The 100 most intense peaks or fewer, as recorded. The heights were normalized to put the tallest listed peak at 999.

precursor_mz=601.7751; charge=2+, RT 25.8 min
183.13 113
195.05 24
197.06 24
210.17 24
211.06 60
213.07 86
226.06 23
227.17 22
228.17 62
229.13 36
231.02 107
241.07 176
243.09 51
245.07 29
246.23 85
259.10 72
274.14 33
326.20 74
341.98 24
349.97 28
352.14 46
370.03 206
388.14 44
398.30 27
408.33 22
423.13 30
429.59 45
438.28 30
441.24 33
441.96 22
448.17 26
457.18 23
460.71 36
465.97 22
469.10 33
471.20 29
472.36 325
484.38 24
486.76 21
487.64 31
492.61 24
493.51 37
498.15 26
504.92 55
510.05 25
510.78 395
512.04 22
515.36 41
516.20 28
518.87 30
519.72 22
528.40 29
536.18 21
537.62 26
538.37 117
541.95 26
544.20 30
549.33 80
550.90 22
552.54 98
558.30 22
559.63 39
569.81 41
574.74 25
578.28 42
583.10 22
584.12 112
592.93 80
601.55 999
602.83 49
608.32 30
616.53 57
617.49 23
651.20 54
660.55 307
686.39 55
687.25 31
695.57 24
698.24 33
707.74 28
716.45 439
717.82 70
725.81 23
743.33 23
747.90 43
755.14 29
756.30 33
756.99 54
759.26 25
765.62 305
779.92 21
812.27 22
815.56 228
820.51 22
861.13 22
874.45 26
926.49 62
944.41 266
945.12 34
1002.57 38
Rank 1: EEEVDEPEVK
Confidence: near certain
Modifications: none; Calculated monoisotopic mass: 1201.5350 Da; Mass error: +0.5 ppm; Explained intensity: 27%; Backbone bonds with an ion: 5 of 9; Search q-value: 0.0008; Protein's organism: Mus musculus; Residues the ladder does not order: D5-E6, P7-E8, V9-K10
Fragment assignments: 246.23 y2+; 472.36 y4+; 716.45 y6+; 815.56 y7+; 944.41 y8+; 259.10 b2+; 388.14 b3+; 228.17 y2-H2O+; 926.49 y8-H2O+; 241.07 b2-H2O+; 231.02 a2+; 592.93 prec-H2O++

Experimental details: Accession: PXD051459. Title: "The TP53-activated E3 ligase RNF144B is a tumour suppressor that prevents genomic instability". The sample material stems from Mus musculus. Peptides were produced with trypsin as the protease. Note that the data were acquired on Orbitrap Eclipse with HCD fragmentation. Fragment masses are of low resolution, good to about 0.5 m/z.